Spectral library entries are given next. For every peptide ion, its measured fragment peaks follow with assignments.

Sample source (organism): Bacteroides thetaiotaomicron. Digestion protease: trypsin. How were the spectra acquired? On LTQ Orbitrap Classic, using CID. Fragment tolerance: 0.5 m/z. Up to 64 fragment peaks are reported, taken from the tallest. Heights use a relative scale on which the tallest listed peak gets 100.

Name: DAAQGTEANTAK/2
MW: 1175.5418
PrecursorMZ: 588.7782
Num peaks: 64
175.2 6
187.1 4 b2
200.1 2 y2-H2O
201.2 2
213.2 2
215.2 1
218.3 1
258.1 9 b3
269.3 2
286.3 1
287.3 3
319.3 3 y3
340.3 4
358.2 10 a4
368.3 1
375.3 1
386.2 9 b4
415.3 2
426.2 1
433.3 7 y4
442.6 1
443.2 5 b5
451.4 8
460.3 18 y9^2
461.0 2
478.5 1
487.0 9 y10-H2O^2
495.9 22 y10^2
504.4 10 y5
510.2 2
525.6 1
526.4 2 b6-H2O
527.3 2
528.3 3
536.4 2
544.4 5 b6
545.4 34
553.6 1
554.4 3
562.3 2
570.8 14
571.5 23
572.4 12
580.0 100 prec-H2O^2
633.4 10 y6
655.3 3 b7-H2O
673.3 5 b7
726.3 3 b8-H2O
734.4 11 y7
744.3 5 b8
773.4 6 y8-H2O
774.4 2
791.5 57 y8
792.4 5 y8 isotope
840.4 2
858.4 3 b9
901.5 2
902.6 3 y9-NH3
919.5 13 y9
920.5 1 y9 isotope
959.4 4 b10
990.6 2 y10
1012.5 3 b11-H2O
1030.4 4 b11
Confidence: 99%

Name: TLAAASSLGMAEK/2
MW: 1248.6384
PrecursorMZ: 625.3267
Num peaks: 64
187.2 11 a2
215.2 16 b2
258.3 4
274.2 29
276.3 8 y2
286.1 14 b3
329.3 4
339.3 7 b4-H2O
347.3 29 y3
357.2 14 b4
400.3 4 a5
410.3 22 b5-H2O
428.2 27 b5
478.3 40 y4
479.3 7 y4 isotope
493.0 5
497.2 9 b6-H2O
509.5 11
515.3 13 b6
518.3 22 y11^2 or y5-NH3
535.3 86 y5
543.4 4
566.2 5
584.2 11
592.9 9
602.4 13 b7
607.4 25
608.0 15
610.2 7
616.3 60 prec-H2O^2
617.0 16
648.4 37 y6
679.4 13
697.3 31
715.4 39 b8
716.3 5 b8 isotope
735.4 37 y7
736.3 6 y7 isotope
754.4 14 b9-H2O
772.4 28 b9
822.5 100 y8
823.5 10 y8 isotope
867.2 4
875.5 6 y9-H2O
885.5 16 b10-H2O
893.5 67 y9
894.5 8 y9 isotope
903.4 26 b10
946.5 5
956.5 9 b11-H2O
964.5 51 y10
965.6 6 y10 isotope
974.4 13 b11
976.0 9
976.6 37
977.6 23
1006.5 8
1017.5 6 y11-H2O
1035.6 98 y11
1036.6 12 y11 isotope
1085.4 6
1103.5 27 b12
1104.5 6 b12 isotope
1121.6 7
Confidence: 99%

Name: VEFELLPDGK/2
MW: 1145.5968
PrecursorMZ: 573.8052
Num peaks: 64
201.1 11 a2
229.1 20 b2
314.2 6
353.4 15
375.3 9
416.2 100 y4
455.6 9
458.5 15
459.7 33 y8^2
473.9 7
475.3 6
491.9 7
500.7 7
504.2 9
505.3 6 b4
506.2 7
516.2 10
524.0 17
529.3 44 y5
534.1 8
538.5 8
539.8 12
541.3 11
542.2 11
546.0 8
549.7 11
550.9 14
552.0 10
553.1 8
555.4 45
556.3 51
557.4 22
558.4 10
561.3 19
564.2 72
564.9 29 prec-H2O^2
565.6 13
567.0 18
589.9 7
618.2 36 b5
632.4 10
642.3 24 y6
666.2 9
676.6 8
696.6 10
710.8 8
713.3 9 b6-H2O
715.4 13
720.6 9
729.6 10
731.3 90 b6
736.7 11
740.1 10
741.3 8
747.2 9
758.0 7
758.9 8
759.5 17
763.4 7
771.9 22
795.6 7
831.7 7
918.4 89 y8
943.3 6 b8
Confidence: 99%